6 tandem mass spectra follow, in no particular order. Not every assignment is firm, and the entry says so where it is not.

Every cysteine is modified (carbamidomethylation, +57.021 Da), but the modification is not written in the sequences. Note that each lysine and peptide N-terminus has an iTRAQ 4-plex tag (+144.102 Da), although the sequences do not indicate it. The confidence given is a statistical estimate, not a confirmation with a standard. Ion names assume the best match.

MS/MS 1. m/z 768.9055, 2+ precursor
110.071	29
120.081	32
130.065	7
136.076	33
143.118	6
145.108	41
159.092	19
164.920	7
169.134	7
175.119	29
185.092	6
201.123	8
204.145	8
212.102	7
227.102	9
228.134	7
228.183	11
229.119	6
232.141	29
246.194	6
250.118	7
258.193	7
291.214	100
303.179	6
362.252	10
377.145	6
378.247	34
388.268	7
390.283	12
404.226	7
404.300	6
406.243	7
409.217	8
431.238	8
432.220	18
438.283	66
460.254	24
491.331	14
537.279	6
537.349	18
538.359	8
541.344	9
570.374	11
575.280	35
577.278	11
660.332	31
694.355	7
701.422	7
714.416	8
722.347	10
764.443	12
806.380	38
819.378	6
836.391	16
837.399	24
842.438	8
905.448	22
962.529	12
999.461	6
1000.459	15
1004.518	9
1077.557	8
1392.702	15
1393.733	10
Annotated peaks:
291.214  y1 +K
438.283  y2 +F
537.349  y3 +V
232.141  b1 +S
460.254  b3 +LD
575.280  b4 +D
722.347  b5 +F
836.391  b6 +N
999.461  b7 +Y
204.145  a1
694.355  a5
377.145  int DFN
120.081  F immonium
136.076  Y immonium
145.108  cleaved tag
837.399  b6 isotope
1000.459  b7 isotope
Shortlist:
  SLDDFNYVFK at M+1 (confident, 99%)
Matched intensity: 46%
Backbone bonds with an ion: 8 of 9
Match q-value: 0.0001

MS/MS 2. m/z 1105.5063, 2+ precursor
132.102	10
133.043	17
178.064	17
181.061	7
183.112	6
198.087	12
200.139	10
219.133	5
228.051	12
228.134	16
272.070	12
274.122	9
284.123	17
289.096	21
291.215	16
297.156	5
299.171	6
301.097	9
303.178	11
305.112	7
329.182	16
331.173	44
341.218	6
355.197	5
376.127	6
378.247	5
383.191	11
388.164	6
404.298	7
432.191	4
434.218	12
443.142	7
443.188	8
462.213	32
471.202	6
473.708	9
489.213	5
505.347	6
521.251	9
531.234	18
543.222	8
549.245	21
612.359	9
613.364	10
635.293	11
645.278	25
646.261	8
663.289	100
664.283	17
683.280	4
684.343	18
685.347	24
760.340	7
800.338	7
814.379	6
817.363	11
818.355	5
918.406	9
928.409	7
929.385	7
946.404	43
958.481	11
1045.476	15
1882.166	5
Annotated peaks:
132.102  y1 +L
219.133  y2 +S
331.173  b2 +GE
462.213  b3 +M
549.245  b4 +S
663.289  b5 +N
760.340  b6 +P
817.363  b7 +G
946.404  b8 +E
1045.476  b9 +V
329.182  y3-H2O
489.213  y4-H2O
531.234  b4-H2O
645.278  b5-H2O
646.261  b5-NH3
800.338  b7-NH3
929.385  b8-NH3
303.178  a2
434.218  a3
521.251  a4
635.293  a5
918.406  a8
200.139  int LN-CO
228.134  int LN
274.122  int LC
284.123  int PGE
289.096  int CQ
299.171  int ALN
341.218  int LNL
376.127  int CQS
383.191  int PGEV
388.164  int NLC
432.191  int CSAL
543.222  int PGEVC
133.043  C(cam) immonium
Shortlist:
  GEMSNPGEVCSALNLCQSL (confident, 99%)
Precursor error: +2.0 ppm
Matched intensity: 68%
Backbone bonds with an ion: 10 of 18
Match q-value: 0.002

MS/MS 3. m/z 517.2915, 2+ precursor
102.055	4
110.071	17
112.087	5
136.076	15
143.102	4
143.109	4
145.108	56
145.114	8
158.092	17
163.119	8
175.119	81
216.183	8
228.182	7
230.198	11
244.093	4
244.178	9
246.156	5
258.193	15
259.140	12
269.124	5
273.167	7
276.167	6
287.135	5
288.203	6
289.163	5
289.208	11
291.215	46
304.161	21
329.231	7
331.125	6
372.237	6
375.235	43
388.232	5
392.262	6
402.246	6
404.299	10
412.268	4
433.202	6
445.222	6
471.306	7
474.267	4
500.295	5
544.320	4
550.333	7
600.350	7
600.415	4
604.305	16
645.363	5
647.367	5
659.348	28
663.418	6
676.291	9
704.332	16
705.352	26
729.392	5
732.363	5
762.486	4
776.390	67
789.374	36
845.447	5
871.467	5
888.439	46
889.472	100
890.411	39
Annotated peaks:
175.119  y1 +R
276.167  y2 +T
375.235  y3 +V
604.305  y6 +GGD
705.352  y7 +T
776.390  y8 +A
258.193  b1 +L
329.231  b2 +A
544.320  b5 +TGG
659.348  b6 +D
158.092  y1-NH3
259.140  y2-NH3
412.268  b3-H2O
230.198  a1
287.135  int ATGG
331.125  int TGGD
112.087  R-NH3 immonium
145.108  cleaved tag
Shortlist:
  LATGGDVTR (confident, 99%)
Precursor error: -0.1 ppm
Matched intensity: 42%
Backbone bonds with an ion: 7 of 8
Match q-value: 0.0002

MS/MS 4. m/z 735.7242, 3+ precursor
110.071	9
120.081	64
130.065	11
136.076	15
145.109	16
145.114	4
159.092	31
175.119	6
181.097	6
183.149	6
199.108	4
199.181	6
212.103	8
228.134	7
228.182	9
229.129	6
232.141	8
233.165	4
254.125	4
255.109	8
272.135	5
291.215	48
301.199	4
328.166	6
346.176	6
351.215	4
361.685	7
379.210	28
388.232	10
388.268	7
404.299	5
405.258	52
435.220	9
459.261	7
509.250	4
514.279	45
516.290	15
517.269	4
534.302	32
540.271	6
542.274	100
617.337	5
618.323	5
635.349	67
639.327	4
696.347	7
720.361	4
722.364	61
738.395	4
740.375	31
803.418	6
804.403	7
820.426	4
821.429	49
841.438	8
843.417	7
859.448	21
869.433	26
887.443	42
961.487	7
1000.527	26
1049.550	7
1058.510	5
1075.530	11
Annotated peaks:
291.215  y1 +K
405.258  y2 +N
534.302  y3 +E
635.349  y4 +T
821.429  y5 +W
232.141  b1 +S
379.210  b2 +F
542.274  b3 +Y
639.327  b4 +P
740.375  b5 +T
887.443  b6 +F
1000.527  b7 +L
388.232  y2-NH3
516.290  y3-H2O
517.269  y3-NH3
617.337  y4-H2O
618.323  y4-NH3
803.418  y5-H2O
804.403  y5-NH3
1075.530  y7-NH3
722.364  b5-H2O
869.433  b6-H2O
351.215  a2
514.279  a3
859.448  a6
181.097  int PT-H2O
199.108  int PT
272.135  int N[+0.9840]R
328.166  int PTF-H2O
346.176  int PTF
459.261  int PTFL
120.081  F immonium
136.076  Y immonium
159.092  W immonium
145.109  cleaved tag
Shortlist:
  SFYPTFLIN[+0.9840]RWTENK (fairly confident, 90%)
Precursor error: -0.1 ppm
Matched intensity: 83%
Backbone bonds with an ion: 12 of 14

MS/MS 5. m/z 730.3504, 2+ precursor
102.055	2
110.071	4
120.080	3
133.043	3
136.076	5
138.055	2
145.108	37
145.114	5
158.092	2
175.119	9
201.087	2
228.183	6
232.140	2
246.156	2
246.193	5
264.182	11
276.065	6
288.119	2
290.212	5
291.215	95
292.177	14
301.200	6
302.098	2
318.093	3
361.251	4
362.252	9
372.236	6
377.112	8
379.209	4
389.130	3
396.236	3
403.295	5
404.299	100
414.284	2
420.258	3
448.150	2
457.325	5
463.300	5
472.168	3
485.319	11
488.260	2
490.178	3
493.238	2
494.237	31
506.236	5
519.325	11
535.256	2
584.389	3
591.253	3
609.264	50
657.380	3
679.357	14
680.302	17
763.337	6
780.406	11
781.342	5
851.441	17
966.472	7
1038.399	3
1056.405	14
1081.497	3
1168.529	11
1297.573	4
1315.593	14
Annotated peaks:
291.215  y1 +K
404.299  y2 +I
519.325  y3 +D
679.357  y4 +C
780.406  y5 +T
851.441  y6 +A
966.472  y7 +D
1081.497  y8 +N[+0.9840]
1168.529  y9 +S
292.177  b1 +F
379.209  b2 +S
494.237  b3 +N[+0.9840]
609.264  b4 +D
680.302  b5 +A
781.342  b6 +T
1056.405  b8 +CD
591.253  b4-H2O
763.337  b6-H2O
1038.399  b8-H2O
264.182  a1
276.065  int CD
288.119  int DAT
302.098  int N[+0.9840]DA
318.093  int SN[+0.9840]D
377.112  int TCD
389.130  int SN[+0.9840]DA
448.150  int DATC
120.080  F immonium
133.043  C(cam) immonium
145.108  cleaved tag
Shortlist:
  FSN[+0.9840]DATCDIK (confident, 99%)
Precursor error: -2.9 ppm
Matched intensity: 77%
Backbone bonds with an ion: 9 of 9
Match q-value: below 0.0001

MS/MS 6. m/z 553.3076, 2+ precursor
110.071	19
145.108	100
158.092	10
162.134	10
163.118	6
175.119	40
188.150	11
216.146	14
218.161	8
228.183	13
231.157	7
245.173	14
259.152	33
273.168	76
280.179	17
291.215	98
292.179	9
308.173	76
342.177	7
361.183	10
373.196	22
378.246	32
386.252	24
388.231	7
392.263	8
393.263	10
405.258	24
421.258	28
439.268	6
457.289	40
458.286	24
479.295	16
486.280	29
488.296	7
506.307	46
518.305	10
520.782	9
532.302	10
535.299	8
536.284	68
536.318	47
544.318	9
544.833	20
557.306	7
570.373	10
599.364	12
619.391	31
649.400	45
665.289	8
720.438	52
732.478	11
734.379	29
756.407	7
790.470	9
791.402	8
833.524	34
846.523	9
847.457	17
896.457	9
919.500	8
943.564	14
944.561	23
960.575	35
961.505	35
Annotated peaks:
175.119  y1 +R
734.379  y8
847.457  y9 +I
259.152  b1 +N
158.092  y1-NH3
231.157  a1
145.108  cleaved tag
Shortlist:
  NIGSLSTGGR (tentative, 60%)
  another sequence or form (tentative, 40%)

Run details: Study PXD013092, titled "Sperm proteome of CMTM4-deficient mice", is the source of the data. The biological material was derived from Mus musculus. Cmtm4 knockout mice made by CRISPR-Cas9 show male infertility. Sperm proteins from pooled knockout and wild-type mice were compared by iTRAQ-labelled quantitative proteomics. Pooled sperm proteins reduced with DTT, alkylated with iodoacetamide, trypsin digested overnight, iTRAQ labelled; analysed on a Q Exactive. Experimental condition: material: sperm; itraq mix: Cmtm4 knockout and wild type. The sample was digested using trypsin. Mass spectrometer: Q Exactive.